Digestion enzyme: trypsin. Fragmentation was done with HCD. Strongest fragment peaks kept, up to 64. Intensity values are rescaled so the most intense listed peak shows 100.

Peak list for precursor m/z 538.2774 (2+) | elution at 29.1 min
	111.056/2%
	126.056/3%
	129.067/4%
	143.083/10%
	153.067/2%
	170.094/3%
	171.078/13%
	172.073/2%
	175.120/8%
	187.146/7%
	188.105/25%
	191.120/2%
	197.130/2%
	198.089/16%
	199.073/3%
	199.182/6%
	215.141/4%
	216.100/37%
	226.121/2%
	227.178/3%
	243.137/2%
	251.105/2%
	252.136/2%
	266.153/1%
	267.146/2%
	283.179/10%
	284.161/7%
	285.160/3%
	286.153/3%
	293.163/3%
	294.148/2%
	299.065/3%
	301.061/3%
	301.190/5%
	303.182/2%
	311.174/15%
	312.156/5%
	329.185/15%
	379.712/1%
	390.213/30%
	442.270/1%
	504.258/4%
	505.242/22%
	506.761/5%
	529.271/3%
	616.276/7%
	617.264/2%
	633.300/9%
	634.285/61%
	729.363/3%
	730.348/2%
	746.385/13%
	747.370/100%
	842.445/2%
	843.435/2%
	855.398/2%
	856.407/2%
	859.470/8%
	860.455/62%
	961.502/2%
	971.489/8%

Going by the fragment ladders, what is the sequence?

The precursor has m/z 538.2774 and charge 2+, which gives a neutral mass of 1074.540 Da.

In the y series, reading runs from the C-terminus and begins at water plus a proton (19.018):
y1 175.120: +156.102 = R
y2 303.182: +128.062 = Q
y3 390.213: +87.031 = S
y4 505.242: +115.029 = possibly D
y5 634.285: +129.043 = E
y6 747.370: +113.085 = L/I
y7 860.455: +113.085 = L/I
y8 961.502: +101.047 = T
From the last y ion to the whole peptide (MH+): 114.05 = N

Reading the b ions from the N-terminus, with a proton (1.007) as the start:
b2 216.100: +215.093 = tentatively N + T, or Q + S, order unknown
b3 329.185: +113.085 = L/I
b4 442.270: +113.085 = L/I

Reading, N- to C-terminus: NTLLE<gap 115.029>SQR (unresolved stretches are given as masses). L = Leu or Ile.

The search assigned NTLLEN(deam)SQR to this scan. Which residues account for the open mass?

N(deam) weighs 115.027, for the gap of 115.029.
Peptide mass: 1074.531 Da (calculated).

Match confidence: 0.99
Assigned peaks:
ion	m/z
y6+	747.37
y7+	860.46
y5+	634.29
b2+	216.10
y3+	390.21
a2+	188.11
y4+	505.24
b2-H2O+	198.09
b3-H2O+	311.17
b3+	329.19
y1+	175.12
int TL-CO	187.15
y5-H2O+	616.28
int LL-CO	199.18
b3-NH3+	312.16
a3+	301.19
int TL	215.14
precursor-H2O++	529.27
y2-NH3+	286.15
b2-NH3+	199.07
int LL	227.18
y6-H2O+	729.36
y5-NH3+	617.26
y6-NH3+	730.35
int TL-H2O	197.13
y7-H2O+	842.45
y2+	303.18
y7-NH3+	843.44
y8+	961.50
int LE	243.14
b4+	442.27